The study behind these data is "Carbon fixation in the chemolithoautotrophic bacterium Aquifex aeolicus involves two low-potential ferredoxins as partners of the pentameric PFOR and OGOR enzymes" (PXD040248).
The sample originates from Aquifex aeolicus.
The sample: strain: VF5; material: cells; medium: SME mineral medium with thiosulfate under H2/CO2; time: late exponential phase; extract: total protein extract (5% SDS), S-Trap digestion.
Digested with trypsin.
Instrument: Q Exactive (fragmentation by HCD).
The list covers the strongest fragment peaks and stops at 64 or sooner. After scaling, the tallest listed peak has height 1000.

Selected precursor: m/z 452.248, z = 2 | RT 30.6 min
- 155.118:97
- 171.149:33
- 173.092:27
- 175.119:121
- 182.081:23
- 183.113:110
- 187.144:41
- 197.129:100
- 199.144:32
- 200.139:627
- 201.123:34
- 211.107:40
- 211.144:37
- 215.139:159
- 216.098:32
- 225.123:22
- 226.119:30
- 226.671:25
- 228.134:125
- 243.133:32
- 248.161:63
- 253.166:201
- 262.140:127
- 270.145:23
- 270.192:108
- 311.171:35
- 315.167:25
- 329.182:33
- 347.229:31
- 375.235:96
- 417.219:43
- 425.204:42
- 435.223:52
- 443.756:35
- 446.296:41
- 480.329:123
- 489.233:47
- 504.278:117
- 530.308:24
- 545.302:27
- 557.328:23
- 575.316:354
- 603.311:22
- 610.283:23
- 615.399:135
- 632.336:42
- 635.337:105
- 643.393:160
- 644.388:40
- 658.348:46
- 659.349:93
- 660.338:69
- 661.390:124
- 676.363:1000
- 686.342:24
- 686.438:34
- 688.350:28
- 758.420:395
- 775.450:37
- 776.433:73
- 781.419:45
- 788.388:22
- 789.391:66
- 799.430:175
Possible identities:
1. NLTAETVR | 99%
Modified residues: none | Chemical formula: C37H66N12O14 | Bond coverage: 5 of 7 | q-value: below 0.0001
Ion assignments:
y1 175.119
y3 375.235
y4 504.278
y5 575.316
y6 676.363
b2 228.134
b3 329.182
y6-H2O 658.348
b2-NH3 211.107
b3-H2O 311.171
a2 200.139
TA internal 173.092
TV-H2O internal 183.113
LT-CO internal 187.144
LT-H2O internal 197.129
TV internal 201.123
LT internal 215.139
Likely interfering peptide: LRPLYDK [z=2] - y2 262.140, b2 270.192, y3 425.204, b4 480.329, y5 635.337, b5 643.393, b6 758.420